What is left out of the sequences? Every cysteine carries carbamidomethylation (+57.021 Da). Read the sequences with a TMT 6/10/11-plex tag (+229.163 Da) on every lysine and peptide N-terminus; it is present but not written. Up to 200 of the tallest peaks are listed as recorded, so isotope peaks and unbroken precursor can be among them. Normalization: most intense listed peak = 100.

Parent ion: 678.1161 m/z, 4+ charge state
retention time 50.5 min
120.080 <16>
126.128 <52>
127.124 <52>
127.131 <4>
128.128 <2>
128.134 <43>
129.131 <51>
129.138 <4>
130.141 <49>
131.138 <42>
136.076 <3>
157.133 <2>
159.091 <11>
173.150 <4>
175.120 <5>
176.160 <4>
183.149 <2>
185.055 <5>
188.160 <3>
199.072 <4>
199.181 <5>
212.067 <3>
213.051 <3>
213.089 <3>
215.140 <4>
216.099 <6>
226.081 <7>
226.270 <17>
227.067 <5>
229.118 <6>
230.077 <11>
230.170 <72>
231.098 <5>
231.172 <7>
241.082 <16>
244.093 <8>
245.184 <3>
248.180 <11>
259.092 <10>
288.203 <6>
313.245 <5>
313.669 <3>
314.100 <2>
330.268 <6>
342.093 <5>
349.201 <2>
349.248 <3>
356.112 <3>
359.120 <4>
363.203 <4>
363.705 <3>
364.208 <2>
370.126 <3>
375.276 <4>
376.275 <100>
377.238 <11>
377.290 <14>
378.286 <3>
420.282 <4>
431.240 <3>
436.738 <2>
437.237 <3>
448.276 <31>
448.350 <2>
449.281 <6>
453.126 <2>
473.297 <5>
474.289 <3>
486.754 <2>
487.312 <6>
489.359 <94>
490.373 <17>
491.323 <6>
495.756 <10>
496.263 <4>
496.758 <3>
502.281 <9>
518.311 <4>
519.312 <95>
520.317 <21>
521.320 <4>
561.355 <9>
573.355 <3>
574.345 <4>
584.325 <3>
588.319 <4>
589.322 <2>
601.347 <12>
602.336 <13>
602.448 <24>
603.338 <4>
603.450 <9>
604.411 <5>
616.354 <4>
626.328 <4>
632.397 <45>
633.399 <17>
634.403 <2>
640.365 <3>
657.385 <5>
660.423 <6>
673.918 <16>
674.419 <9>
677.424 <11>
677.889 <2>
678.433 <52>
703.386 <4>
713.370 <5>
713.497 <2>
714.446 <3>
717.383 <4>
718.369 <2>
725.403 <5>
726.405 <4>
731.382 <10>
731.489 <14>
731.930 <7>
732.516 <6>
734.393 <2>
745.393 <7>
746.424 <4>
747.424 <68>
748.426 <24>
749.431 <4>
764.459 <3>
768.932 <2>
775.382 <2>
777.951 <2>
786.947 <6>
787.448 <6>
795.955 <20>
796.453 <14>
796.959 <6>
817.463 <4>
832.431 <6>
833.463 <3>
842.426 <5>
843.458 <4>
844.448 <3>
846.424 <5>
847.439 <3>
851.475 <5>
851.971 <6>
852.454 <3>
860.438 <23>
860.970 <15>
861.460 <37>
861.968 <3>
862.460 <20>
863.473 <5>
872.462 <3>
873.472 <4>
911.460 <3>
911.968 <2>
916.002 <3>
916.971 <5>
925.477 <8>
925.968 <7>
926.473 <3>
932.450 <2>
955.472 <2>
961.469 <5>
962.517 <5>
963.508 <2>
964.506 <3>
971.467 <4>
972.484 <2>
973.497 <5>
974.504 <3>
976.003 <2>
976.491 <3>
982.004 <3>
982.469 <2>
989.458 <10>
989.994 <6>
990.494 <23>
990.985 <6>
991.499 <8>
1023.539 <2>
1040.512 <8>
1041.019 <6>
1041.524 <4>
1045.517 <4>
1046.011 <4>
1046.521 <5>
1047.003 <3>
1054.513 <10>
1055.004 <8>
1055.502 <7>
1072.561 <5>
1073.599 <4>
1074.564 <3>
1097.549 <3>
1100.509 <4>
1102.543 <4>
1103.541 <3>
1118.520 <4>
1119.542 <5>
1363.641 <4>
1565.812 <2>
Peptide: FAALDNEEEDKEEEIIK (0.99)
Molecular formula: C111[13C]12H196N23[15N]3O41
Precursor mass error: -0.4 ppm
Share of listed intensity explained: 69%
Bonds covered: 14 of 16
Source protein: ATP-binding cassette sub-family F member 1 (ABCF1, Q8NE71)
Residues: 193-209
Species: Homo sapiens
Annotated peaks:
* 376.275 = y1
* 519.312 = b3
* 489.359 = y2
* 230.170 = cleaved tag
* 747.424 = b5
* 127.124 = reporter
* 126.128 = reporter
* 129.131 = reporter
* 130.141 = reporter
* 632.397 = b4
* 128.134 = reporter
* 131.138 = reporter
* 861.460 = b6
* 448.276 = b2
* 602.448 = y3
* 748.426 = b5 M+1
* 990.494 = b7
* 520.317 = b3 M+1
* 862.460 = b6 M+1
* 795.955 = y9^2
* 633.399 = b4 M+1
* 673.918 = y7^2
* 120.080 = imm(F)
* 241.082 = EE-H2O internal
* 796.453 = y9^2 M+1
* 731.489 = y4
* 602.336 = EDK internal
* 230.077 = DN internal
* 377.238 = b1
* 1054.513 = b14^2
* 259.092 = EE internal
* 731.382 = EEDK internal
* 603.450 = y3 M+1
* 674.419 = y7^2 M+1
* 925.477 = b12^2
* 991.499 = b7 M+1
* 244.093 = NE internal
* 226.081 = NE-H2O internal
* 745.393 = KEEE internal
* 231.172 = cleaved tag M+1
* 989.994 = b13^2
* 229.118 = LD internal
* 787.448 = y9-H2O^2 M+1
* 491.323 = a3
* 786.947 = y9-H2O^2
* 851.971 = y10-NH3^2
* 216.099 = NE-CO internal
* 449.281 = b2 M+1
* 796.959 = y9^2 M+2
* 231.098 = EE-CO internal
* 1046.521 = b14-H2O^2 M+2
* 1119.542 = b8
* 962.517 = a7
* 973.497 = b7-NH3
* 851.475 = y10-H2O^2
* 749.431 = b5 M+2
* 1363.641 = b10
* 1102.543 = b8-NH3
* 1045.517 = b14-H2O^2
* 843.458 = b6-H2O
* 616.354 = KEE internal
* 127.131 = reporter
* 420.282 = a2
* 359.120 = DNE internal
* 521.320 = b3 M+2
* 603.338 = EDK internal M+1
* 1046.011 = b14-H2O^2 M+1
* 129.138 = reporter
* 1103.541 = b8-NH3 M+1
* 245.184 = y2^2
* 982.004 = y12^2
* 584.325 = EDK-H2O internal
* 714.446 = y4-NH3
* 349.248 = a1
* 844.448 = b6-NH3
* 916.002 = y11-H2O^2
* 974.504 = b7-NH3 M+1
* 634.403 = b4 M+2
* 128.128 = reporter
* 972.484 = b7-H2O

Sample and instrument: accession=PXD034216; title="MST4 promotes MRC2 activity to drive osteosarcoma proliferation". Source organism: Homo sapiens. The digesting enzyme was trypsin. Instrument: Orbitrap Fusion (fragmentation by HCD).